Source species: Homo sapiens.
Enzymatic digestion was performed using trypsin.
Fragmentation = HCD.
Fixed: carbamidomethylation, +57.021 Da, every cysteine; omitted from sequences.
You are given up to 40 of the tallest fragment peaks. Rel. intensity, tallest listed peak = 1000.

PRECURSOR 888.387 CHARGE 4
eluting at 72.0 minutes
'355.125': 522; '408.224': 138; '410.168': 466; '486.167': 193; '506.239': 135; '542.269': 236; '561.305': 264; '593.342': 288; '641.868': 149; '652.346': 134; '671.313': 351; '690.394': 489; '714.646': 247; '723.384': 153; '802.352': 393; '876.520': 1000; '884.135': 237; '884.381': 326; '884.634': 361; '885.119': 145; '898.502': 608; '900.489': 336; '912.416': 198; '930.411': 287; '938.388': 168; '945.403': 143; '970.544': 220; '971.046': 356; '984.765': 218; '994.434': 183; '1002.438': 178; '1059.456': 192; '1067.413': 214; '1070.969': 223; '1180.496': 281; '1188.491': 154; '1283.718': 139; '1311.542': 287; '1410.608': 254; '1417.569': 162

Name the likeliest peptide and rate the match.
[Gln->pyro-Glu]-QQDMISHDELMVHEETVKNDEEQMETHER
Posterior probability: 99%

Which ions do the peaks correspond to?
542.269 -> y4, 671.313 -> y5, 802.352 -> y6, 930.411 -> y7, 1059.456 -> y8, 1188.491 -> y9, 1417.569 -> y11, 1002.438 -> y16++, 1070.969 -> y17++, 984.765 -> y24+++, 355.125 -> b3, 486.167 -> b4, 1067.413 -> b9, 1180.496 -> b10, 1311.542 -> b11, 1410.608 -> b12, 994.434 -> b17-H2O++, 884.135 -> parent-NH3++++, 884.381 -> parent-NH3++++ M+1, 884.634 -> parent-NH3++++ M+2

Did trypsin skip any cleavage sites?
1 (after K18).